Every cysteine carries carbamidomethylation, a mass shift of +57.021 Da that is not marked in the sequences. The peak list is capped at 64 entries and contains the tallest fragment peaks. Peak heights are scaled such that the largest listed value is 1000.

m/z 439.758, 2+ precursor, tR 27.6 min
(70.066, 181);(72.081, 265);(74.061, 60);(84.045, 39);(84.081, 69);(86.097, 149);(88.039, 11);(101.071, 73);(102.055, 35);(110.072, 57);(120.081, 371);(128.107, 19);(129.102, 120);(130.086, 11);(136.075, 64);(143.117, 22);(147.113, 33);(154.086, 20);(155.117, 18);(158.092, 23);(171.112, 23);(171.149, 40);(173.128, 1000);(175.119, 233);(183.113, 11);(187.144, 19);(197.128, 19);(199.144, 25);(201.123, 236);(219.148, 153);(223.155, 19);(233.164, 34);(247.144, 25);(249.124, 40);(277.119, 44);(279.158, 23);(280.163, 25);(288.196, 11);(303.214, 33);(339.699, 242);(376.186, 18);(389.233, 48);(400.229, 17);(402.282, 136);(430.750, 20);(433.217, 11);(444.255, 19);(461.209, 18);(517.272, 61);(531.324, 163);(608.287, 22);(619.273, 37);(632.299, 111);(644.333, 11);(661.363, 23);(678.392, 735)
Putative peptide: TVFEVKR
Match confidence: 0.99
Close rivals: -
Mods: none
Chemical formula: C40H67N11O11
Protein match: MoxR-like ATPase (RAM_25205, A0A9R0NZL5)
Organism: Amycolatopsis mediterranei
Neutral mass: 877.501 Da
Order not shown by the fragments: none
Assigned peaks: 72.081 [imm. V], 74.061 [a1], 84.045 [imm. E-18], 84.081 [imm. K-17], 102.055 [imm. E], 120.081 [imm. F], 158.092 [y1-17], 173.128 [a2], 175.119 [y1], 183.113 [b2-18], 201.123 [b2], 219.148 [internal-VF-28], 247.144 [internal-VF], 249.124 [internal-FE-28], 277.119 [internal-FE], 303.214 [y2], 339.699 [y5^2], 376.186 [internal-VFE], 389.233 [y6^2], 402.282 [y3], 430.750 [p-18^2], 531.324 [y4], 661.363 [y5-17], 678.392 [y5]

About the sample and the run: The sample is from Amycolatopsis mediterranei S699. Recorded for this sample: material: cells. Cleaved with trypsin. What were the spectra measured on? Q Exactive.